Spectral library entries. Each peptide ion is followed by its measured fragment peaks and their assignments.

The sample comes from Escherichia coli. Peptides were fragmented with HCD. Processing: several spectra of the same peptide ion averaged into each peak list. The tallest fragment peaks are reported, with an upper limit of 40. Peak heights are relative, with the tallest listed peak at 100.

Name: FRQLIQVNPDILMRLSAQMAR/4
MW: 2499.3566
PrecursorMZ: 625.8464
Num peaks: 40
173.128 7 int LS-CO
175.119 13 y1
201.123 6 int LS
213.087 8 int PD
233.165 9
256.166 5
259.166 6
315.708 8
393.735 6 b6^2
432.236 6 b3
501.271 9 y13^3
517.326 6 a4
527.935 8
532.278 6 y9^2
545.320 27 b4
588.821 13 y10^2
615.310 12
630.410 9 a5
645.363 40 y11^2
658.404 32 b5
702.877 19 y12^2
714.378 13
742.893 5 y13-NH3^2
751.403 100 y13^2
758.472 5 a6
761.418 7
785.913 6
786.463 41 b6
799.911 5 y14-NH3^2
808.424 34 y14^2
813.909 23
827.463 12
857.542 7 a7
857.958 21 y15^2
885.532 11 b7
921.988 8 y16^2
956.503 15
989.589 19
999.574 12 b8
1069.589 9
Estimated confidence: 99%

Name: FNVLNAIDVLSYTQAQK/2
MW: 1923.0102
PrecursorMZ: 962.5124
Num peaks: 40
136.076 16 immonium Y
147.113 10 y1
159.113 11
169.134 8
171.113 8
175.119 18
187.108 10
197.128 13
201.124 8 int LS
214.118 7 int NV
215.139 16
217.098 8
217.134 7
227.103 10
228.134 13 int LN
229.118 8 int ID
230.114 8 int TQ
233.165 9
242.150 7
244.130 6
245.093 7 b2-NH3
262.119 100 b2
300.156 7 int AID
346.210 10 y3
361.187 47 b3
474.269 14 b4
571.289 11 b5-NH3
575.315 23 y5
642.325 11 b6-NH3
659.351 15 b6
738.379 13 y6
825.411 31 y7
938.495 23 y8
1037.562 13 y9
1081.510 8
1152.591 39 y10
1265.675 24 y11
1336.708 17 y12
1450.753 23 b13
1563.833 13 y14
Estimated confidence: 99%

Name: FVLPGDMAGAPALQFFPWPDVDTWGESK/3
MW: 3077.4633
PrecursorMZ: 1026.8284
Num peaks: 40
211.145 8 int LP
219.150 17 a2
226.120 7 int GAP
234.146 8 y2
242.151 10 int LQ
247.145 38 b2
248.145 6 b2 M+1
256.145 27
270.109 8 int PGD
282.182 8 int PAL
360.231 10 b3
420.210 9 y4
427.185 8 int PDVD
472.188 6 int PGDMA
557.310 8 int PALQF
564.284 8
567.262 7 y10^2
578.779 8
606.289 9 y5
707.338 16 y6
709.332 6
768.335 10
782.862 6
822.363 11 y7
846.387 6
921.438 12 y8
959.468 34 b10
1009.481 16
1028.576 26
1036.467 6 y9
1115.513 7 y10-H2O
1127.558 18 b12
1133.514 100 y10
1156.552 11
1240.642 11 b13
1319.597 12 y11
1368.705 9 b14
1416.647 84 y12
1418.653 22
1563.726 13 y13
Estimated confidence: 99%

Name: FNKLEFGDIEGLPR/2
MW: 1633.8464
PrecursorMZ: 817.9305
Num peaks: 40
120.081 55 immonium F
129.102 100
130.086 8
136.076 32
147.113 22
169.133 8
171.113 6 int GL
175.119 31 y1
185.165 20
187.108 8
197.128 7
201.123 7
213.159 7
215.138 16
226.118 32
230.114 9
242.150 7
262.119 20 b2
270.181 17
272.171 35 y2
373.186 15 b3-NH3
390.213 11 b3
442.278 20 y4
485.285 12 b4-H2O
486.276 7 b4-NH3
503.299 32 b4
587.313 8
632.340 9 b5
684.403 25 y6
687.374 20 y12^2
799.434 8 y7
800.404 9
856.453 36 y8
1003.521 57 y9
1008.487 36
1057.016 31
1114.552 7 y10-H2O
1121.555 12
1132.562 72 y10
1245.645 51 y11
Estimated confidence: 99%